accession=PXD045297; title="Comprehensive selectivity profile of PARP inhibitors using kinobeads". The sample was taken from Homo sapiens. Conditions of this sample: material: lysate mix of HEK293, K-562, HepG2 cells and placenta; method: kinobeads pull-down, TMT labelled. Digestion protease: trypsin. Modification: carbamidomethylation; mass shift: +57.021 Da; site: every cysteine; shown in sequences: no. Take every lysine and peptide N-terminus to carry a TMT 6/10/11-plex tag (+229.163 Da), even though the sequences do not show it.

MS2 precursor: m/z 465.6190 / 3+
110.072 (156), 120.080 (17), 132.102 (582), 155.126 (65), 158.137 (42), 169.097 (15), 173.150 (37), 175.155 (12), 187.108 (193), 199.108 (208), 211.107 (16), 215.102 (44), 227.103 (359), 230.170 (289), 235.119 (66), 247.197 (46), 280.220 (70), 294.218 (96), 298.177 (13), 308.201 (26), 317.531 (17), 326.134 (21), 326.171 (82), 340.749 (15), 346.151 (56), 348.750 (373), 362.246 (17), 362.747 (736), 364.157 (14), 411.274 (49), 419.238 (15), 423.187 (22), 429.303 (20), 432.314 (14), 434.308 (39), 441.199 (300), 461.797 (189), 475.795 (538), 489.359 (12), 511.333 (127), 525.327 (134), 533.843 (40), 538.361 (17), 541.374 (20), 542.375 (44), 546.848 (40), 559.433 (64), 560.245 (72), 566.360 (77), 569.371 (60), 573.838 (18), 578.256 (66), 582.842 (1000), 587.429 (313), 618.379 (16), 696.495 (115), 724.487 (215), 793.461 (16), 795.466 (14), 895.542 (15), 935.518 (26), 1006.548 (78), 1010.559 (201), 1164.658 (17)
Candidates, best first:
- KHPEVDVL (confidence 0.99)
Modified residues: only the fixed ones | Elemental formula: C58[13C]8H109N13[15N]2O17 | Monoisotopic mass: 1393.8335 Da | Precursor mass error: +1.2 ppm | Bond coverage: 7 of 7 | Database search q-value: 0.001 | Protein match: ATP-citrate synthase (ACLY, P53396) | Precursor neutral mass: 1393.835 Da | Peptide ends: one end was not made by the enzyme | Stretches of unproven order: none
Fragment annotation: {"110.072": "imm. H", "132.102": "y1", "187.108": "int(VD-CO)", "199.108": "int(PE-CO)", "215.102": "int(VD)", "227.103": "int(PE)", "230.170": "whole tag", "235.119": "int(HP)", "294.218": "b1(2+)", "326.171": "int(PEV)", "362.747": "b2(2+)", "411.274": "b3(2+)", "441.199": "int(PEVD)", "475.795": "b4(2+)", "525.327": "b5(2+)", "559.433": "a1", "573.838": "b6-H2O(2+)", "582.842": "b6(2+)", "587.429": "b1", "696.495": "a2", "724.487": "b2"}